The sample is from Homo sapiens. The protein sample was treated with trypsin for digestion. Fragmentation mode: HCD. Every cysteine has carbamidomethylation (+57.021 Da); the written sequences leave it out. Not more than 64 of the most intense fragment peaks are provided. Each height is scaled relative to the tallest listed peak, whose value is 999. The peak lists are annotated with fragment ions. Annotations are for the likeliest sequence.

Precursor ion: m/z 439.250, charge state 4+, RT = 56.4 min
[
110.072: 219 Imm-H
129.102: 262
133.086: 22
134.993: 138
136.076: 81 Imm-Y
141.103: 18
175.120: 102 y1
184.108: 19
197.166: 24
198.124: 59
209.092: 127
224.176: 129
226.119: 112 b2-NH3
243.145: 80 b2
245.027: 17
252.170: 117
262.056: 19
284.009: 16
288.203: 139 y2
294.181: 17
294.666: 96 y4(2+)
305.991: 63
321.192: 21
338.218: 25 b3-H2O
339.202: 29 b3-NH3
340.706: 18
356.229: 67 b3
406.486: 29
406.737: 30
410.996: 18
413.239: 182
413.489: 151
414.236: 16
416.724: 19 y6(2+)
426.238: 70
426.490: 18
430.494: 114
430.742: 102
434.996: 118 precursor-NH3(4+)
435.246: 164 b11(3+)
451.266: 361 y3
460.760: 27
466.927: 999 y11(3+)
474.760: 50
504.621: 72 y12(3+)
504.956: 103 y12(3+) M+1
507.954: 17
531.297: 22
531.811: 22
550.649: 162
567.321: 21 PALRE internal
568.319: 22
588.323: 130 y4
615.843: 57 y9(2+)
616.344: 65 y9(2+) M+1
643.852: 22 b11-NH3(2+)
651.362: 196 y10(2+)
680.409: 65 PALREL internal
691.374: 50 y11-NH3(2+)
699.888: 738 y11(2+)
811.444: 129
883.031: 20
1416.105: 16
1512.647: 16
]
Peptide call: NKIPALRELMHYLR [90%]
Chemical formula: C79H132N24O19S
Theoretical neutral mass: 1752.9821 Da
Backbone bonds with an ion: 9 of 13
Observed mass: 1752.971 Da